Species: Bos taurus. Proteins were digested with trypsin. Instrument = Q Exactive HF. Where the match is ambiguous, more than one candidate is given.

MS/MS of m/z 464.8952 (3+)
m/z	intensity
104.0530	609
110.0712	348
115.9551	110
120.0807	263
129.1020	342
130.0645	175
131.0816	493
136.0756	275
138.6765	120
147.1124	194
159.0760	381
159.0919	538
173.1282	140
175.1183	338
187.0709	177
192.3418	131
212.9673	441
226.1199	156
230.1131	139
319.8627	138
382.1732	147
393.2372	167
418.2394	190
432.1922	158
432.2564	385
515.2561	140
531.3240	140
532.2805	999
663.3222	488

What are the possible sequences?
1. SAAMAANLMNSGVR: confident

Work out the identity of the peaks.
imm. M 104.0530
a2 131.0816
b2 159.0760
y1 175.1183
b3 230.1131
y4 418.2394
b5 432.1922
y5-NH3 515.2561
y5 532.2805
y6 663.3222